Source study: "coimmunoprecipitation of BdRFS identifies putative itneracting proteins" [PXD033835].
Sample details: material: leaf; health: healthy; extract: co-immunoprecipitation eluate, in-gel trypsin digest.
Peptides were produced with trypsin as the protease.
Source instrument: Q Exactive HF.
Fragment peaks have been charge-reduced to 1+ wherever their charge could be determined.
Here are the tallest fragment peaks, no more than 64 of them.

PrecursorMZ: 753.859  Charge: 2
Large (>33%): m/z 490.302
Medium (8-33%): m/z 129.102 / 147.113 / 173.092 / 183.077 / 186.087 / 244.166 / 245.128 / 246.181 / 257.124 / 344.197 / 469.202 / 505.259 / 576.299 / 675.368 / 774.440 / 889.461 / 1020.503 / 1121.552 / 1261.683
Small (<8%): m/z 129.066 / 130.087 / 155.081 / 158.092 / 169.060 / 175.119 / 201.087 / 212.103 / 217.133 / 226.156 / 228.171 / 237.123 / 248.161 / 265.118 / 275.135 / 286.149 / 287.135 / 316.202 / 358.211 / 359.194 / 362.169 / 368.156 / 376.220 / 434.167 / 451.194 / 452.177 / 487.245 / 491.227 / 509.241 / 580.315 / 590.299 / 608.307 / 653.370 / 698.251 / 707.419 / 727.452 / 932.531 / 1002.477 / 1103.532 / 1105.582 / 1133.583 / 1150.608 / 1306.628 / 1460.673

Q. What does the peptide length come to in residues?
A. 14 amino acid residues.

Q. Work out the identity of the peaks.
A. 147.113 y1; 248.161 y2; 376.220 y3; 505.259 y4; 576.299 y5; 675.368 y6; 774.440 y7; 889.461 y8; 1020.503 y9; 1121.552 y10; 1306.628 y12; 201.087 b2; 129.102 y1-H2O; 130.087 y1-NH3; 358.211 y3-H2O; 359.194 y3-NH3; 1103.532 y10-H2O; 183.077 b2-H2O; 368.156 b4-H2O; 469.202 b5-H2O; 173.092 a2; 257.124 int. AGQ; 287.135 int. GQT

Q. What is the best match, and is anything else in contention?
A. EAGQTMDVVAEQTK, high

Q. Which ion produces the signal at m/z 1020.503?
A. m/z 1020.503, ion y9, the last 9 residues (MDVVAEQTK), charge 1+.

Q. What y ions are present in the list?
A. y1, y2, y3, y4, y5, y6, y7, y8, y9, y10 and y12.

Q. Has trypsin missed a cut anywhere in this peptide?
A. Missed cleavages: none.

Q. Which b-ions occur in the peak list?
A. b2.